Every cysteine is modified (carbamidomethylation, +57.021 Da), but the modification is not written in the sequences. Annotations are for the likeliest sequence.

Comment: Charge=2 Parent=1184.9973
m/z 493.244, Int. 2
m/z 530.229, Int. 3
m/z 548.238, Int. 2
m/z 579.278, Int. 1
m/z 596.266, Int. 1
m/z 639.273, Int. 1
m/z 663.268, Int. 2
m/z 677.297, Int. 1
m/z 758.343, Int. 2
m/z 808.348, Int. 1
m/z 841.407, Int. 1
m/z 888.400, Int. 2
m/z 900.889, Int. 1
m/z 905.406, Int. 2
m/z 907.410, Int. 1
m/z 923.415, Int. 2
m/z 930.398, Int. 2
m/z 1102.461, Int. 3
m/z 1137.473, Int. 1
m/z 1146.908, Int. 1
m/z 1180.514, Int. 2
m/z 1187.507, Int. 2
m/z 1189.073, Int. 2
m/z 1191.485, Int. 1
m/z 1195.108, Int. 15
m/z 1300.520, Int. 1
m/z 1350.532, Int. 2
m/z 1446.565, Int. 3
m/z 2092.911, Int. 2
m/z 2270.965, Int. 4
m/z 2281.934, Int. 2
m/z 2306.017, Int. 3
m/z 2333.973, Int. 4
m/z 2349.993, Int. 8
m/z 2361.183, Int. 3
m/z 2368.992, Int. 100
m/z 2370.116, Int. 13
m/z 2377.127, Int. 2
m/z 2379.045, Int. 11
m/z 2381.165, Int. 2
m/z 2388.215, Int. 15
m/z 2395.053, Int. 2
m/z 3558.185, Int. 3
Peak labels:
| m/z | ion |
|---|---|
| 530.229 | b5-H2O |
| 548.238 | b5 |
| 639.273 | y5 |
| 663.268 | b6 |
| 758.343 | b7-H2O |
| 905.406 | b8-H2O |
| 923.415 | b8 |
| 930.398 | y8 |
| 1102.461 | y10 |
| 1180.514 | b10 |
| 1300.520 | y12-H2O |
| 1446.565 | y13 |
| 2092.911 | y19 |
| 2368.992 | prec |
Rank 1: EM(ox)GLTDLFQESGDFSGM(ox)TSER
Estimated probability: 90%
Mods: oxidation on M2 and oxidation on M17
Elemental formula: C97H149N25O40S2
Explained intensity: 54%
Protein: Serpin peptidase inhibitor, clade D (heparin cofactor), member 1 (serpind1, A0A8C9XFF1)
Residues: 417-437
Neutral mass: 2367.980 Da

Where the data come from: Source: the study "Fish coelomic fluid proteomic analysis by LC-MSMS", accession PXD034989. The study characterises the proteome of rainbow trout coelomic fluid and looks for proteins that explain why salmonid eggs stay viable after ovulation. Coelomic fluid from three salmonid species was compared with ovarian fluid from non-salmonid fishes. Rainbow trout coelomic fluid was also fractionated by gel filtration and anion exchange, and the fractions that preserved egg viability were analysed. Whole fluids stacked on NuPAGE gel and in-gel trypsin digested; HPLC fractions digested in solution. nanoLC on Aurora C18 column with 120 min (fluids) or 40 min (fractions) gradient, timsTOF Pro PASEF DDA. Digestion enzyme: trypsin. Spectrometer: timsTOF Pro.